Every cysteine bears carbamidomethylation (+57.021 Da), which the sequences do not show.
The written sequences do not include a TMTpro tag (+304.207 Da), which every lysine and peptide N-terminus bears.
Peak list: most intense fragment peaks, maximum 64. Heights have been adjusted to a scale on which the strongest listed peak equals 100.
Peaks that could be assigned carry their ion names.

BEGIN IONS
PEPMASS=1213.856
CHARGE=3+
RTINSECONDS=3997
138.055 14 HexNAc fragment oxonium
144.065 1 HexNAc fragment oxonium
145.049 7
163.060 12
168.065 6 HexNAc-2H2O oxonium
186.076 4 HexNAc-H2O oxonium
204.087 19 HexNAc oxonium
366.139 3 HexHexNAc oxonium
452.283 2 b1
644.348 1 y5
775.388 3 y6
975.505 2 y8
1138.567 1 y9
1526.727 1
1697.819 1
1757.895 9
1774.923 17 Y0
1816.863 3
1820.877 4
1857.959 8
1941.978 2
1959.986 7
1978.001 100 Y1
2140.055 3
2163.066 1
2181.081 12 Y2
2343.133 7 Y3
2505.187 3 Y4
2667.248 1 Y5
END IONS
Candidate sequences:
1. FAN[+1864.6342]YSIMNLQNR (prob. 90%)
Mods: an N-glycan of composition HexNAc2Hex9 on N3 | Elemental formula: C142[13C]7H240N22[15N]2O77S | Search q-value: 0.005 | Protein match: Glutamate receptor ionotropic, NMDA 1 (Grin1, P35439) | Protein positions: 348-359 | Protein's organism: Rattus norvegicus

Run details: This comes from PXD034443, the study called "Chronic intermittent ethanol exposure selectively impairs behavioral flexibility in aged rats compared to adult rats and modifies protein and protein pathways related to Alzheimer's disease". Organism of origin: Rattus norvegicus. Sample details: material: hippocampus; time: aged (70 weeks old at start); tmt mix: ethanol gavage and water gavage rats; fraction: 10. Enzyme: trypsin. Spectra from Q Exactive HF.